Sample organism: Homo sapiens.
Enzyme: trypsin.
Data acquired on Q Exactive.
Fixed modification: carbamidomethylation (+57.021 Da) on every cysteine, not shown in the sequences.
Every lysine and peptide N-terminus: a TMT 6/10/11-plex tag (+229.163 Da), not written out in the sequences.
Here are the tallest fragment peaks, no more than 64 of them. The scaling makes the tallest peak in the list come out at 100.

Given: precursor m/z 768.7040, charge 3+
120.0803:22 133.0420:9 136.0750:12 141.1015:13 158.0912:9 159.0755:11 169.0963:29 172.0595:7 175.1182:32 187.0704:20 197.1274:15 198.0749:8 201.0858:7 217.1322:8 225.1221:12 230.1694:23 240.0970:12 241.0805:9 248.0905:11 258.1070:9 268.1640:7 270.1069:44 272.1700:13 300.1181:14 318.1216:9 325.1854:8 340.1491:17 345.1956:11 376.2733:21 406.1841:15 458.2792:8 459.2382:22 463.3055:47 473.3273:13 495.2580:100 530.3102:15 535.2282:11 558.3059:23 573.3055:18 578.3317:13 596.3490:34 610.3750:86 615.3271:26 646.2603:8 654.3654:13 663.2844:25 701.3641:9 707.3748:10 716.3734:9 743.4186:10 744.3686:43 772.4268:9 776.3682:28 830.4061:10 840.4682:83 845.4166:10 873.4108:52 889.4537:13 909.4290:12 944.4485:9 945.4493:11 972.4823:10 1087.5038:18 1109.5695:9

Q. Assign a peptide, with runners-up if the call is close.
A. DNVGEEVDAEQLIQEACR (very strong, 99%)

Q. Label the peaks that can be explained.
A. 175.1182 -> y1, 406.1841 -> y3, 535.2282 -> y4, 663.2844 -> y5, 776.3682 -> y6, 889.4537 -> y7, 345.1956 -> b1, 459.2382 -> b2, 558.3059 -> b3, 615.3271 -> b4, 744.3686 -> b5, 873.4108 -> b6, 972.4823 -> b7, 1087.5038 -> b8, 158.0912 -> y1-NH3, 318.1216 -> y2-NH3, 646.2603 -> y5-NH3, 530.3102 -> a3, 716.3734 -> a5, 845.4166 -> a6, 133.0420 -> imm C(cam), 230.1694 -> cleaved tag

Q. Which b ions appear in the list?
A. b1, b2, b3, b4, b5, b6, b7 and b8.

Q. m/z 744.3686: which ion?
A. m/z 744.3686 is b5: the first 5 residues (DNVGE), charge 1+.

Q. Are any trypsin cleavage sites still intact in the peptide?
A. Missed sites: 0.